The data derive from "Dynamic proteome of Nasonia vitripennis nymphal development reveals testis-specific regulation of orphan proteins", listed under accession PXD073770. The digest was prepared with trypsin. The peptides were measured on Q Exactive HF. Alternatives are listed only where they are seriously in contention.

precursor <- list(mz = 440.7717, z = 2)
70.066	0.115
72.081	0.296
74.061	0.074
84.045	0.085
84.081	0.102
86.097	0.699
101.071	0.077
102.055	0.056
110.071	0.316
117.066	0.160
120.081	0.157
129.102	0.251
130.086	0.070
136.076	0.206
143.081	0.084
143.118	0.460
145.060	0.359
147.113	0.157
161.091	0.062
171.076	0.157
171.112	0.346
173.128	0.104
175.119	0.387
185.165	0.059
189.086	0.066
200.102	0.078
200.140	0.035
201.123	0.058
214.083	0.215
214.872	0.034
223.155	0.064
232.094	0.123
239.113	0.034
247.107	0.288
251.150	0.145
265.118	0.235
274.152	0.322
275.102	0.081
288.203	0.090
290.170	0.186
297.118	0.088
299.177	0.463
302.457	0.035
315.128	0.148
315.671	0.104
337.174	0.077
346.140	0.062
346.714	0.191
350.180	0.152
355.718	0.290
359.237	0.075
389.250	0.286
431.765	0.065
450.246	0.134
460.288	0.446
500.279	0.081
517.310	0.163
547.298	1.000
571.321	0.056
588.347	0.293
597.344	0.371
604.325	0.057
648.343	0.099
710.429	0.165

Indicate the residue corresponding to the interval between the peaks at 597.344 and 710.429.
Between the peaks lies a gap of 113.085, matching leucine or isoleucine (L/I), for which the residue mass is 113.084.

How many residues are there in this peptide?
It has 8 residues.

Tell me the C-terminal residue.
The residue is arginine (R).

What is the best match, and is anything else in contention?
AVLHTALR [99%]

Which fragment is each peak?
72.081: imm. V
74.061: imm. T
86.097: imm. L/I
110.071: imm. H
143.118: a2
171.112: b2
175.119: y1
223.155: int. LH-CO
239.113: int. HT
251.150: int. LH
288.203: y2
290.170: y5-H2O++
299.177: y5++
346.714: y6-H2O++
355.718: y6++
359.237: y3
431.765: prec-H2O++
460.288: y4
597.344: y5
710.429: y6

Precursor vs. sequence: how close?
Error in ppm: -0.2 (calculated m/z 440.7718).

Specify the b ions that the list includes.
b2.

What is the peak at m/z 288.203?
Identity of m/z 288.203: y2 - the last 2 residues (LR), charge 1+.

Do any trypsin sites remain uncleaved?
No missed cleavages.